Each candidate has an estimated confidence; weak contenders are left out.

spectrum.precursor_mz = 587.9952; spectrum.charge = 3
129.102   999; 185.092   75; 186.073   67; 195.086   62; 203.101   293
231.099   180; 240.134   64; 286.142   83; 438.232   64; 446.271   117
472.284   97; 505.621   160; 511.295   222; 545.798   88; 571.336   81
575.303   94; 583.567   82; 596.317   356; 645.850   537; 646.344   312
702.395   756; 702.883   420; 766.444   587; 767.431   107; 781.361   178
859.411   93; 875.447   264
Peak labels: 203.101 = a2 | 231.099 = b2 | 438.232 = y8++ | 446.271 = y4 | 472.284 = b4 | 511.295 = y14+++ | 545.798 = y10++ | 571.336 = b5 | 575.303 = y5 | 596.317 = y11++ | 645.850 = y12++ | 646.344 = y12++ isotope | 702.395 = y13++ | 766.444 = y14++ | 875.447 = y8
Interpretation: TEKLVTSKGDKELRTG, 0.99
Modifications: none; Elemental formula: C74H132N22O27; Calculated monoisotopic mass: 1760.9632 Da; Mass error: +0.3 ppm; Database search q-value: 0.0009; Protein: Fibrinogen alpha chain (FGA, P02671)

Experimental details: Organism of origin: Homo sapiens. The peptides were analyzed without enzymatic digestion. Data were collected on Q Exactive HF.